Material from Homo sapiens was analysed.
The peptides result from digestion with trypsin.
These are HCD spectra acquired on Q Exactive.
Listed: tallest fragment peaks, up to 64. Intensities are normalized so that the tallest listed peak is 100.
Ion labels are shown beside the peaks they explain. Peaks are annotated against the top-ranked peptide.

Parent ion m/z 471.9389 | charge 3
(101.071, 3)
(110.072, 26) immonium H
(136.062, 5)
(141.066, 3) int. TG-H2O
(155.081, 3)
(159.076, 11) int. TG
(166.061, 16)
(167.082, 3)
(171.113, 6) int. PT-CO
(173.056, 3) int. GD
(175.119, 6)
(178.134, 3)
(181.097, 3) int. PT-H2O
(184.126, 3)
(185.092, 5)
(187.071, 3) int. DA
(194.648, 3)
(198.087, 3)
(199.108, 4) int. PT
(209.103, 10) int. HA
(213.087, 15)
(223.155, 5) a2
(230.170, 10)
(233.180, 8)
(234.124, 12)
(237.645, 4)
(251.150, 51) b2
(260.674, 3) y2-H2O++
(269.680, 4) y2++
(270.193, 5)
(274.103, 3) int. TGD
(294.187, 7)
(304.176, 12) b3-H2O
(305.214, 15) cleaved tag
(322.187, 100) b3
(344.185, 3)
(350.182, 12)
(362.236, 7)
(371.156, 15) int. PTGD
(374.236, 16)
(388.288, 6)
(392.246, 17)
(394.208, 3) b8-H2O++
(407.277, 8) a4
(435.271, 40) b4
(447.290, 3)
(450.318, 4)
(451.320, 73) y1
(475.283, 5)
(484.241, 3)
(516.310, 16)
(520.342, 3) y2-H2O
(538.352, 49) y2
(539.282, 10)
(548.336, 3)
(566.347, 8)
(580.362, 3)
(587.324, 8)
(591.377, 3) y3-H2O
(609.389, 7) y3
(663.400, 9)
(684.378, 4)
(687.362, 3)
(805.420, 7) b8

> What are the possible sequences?
IHALPTGDASK(tmtpro) 0.99

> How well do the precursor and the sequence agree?
By calculation the m/z is 471.9389, which means an error of 0.0 ppm.